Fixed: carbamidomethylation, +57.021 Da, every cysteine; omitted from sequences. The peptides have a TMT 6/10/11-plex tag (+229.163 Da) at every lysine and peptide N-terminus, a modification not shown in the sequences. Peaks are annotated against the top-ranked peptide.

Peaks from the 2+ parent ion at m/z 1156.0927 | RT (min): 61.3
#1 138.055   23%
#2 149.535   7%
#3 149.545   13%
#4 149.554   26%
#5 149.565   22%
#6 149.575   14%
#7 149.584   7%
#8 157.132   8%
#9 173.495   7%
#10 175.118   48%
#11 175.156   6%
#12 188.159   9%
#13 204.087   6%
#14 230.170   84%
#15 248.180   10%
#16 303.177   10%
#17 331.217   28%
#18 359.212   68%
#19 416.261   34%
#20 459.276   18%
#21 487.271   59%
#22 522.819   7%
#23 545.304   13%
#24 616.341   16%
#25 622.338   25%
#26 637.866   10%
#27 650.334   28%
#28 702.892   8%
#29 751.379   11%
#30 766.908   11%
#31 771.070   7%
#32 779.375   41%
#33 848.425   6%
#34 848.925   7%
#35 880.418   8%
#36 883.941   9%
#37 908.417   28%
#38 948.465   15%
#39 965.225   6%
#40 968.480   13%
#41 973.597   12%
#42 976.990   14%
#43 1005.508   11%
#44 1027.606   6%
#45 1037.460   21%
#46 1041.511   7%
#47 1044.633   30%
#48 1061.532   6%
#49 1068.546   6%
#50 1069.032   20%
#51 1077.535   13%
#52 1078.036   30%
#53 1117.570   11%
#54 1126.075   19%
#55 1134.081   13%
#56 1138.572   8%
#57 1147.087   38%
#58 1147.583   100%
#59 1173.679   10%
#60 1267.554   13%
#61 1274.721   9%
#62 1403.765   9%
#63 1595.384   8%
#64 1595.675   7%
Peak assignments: 175.118 = y1 | 303.177 = y2 | 416.261 = y3 | 545.304 = y4 | 616.341 = y5 | 973.597 = y6 | 1044.633 = y7 | 522.819 = y7^2 | 1173.679 = y8 | 1274.721 = y9 | 637.866 = y9^2 | 1403.765 = y10 | 766.908 = y11^2 | 976.990 = y14^2 | 359.212 = b1 | 487.271 = b2 | 650.334 = b3 | 779.375 = b4 | 908.417 = b5 | 1037.460 = b6 | 1267.554 = b8 | 848.425 = b10^2 | 883.941 = b11^2 | 948.465 = b12^2 | 1069.032 = b14^2 | 1027.606 = y7-NH3 | 968.480 = y14-NH3^2 | 331.217 = a1 | 459.276 = a2 | 622.338 = a3 | 751.379 = a4 | 880.418 = a5 | 1147.087 = precursor-H2O^2 | 1147.583 = precursor-NH3^2 | 230.170 = cleaved tag | 848.925 = b10^2 isotope
Best hit: EQYEEETEAKAELQR (near certain)
Modified residues: only the fixed ones
Molecular formula: C93[13C]8H161N23[15N]2O36
Precursor mass error: -1.6 ppm
Share of listed intensity explained: 74%
Backbone bonds with an ion: 14 of 14
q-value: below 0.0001
Observed mass: 2310.171 Da

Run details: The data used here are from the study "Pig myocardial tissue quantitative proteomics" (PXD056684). The biological material was derived from Sus scrofa domesticus. Enzymatic digestion was performed using trypsin. Tandem mass spectra were obtained on Orbitrap Fusion by means of HCD fragmentation.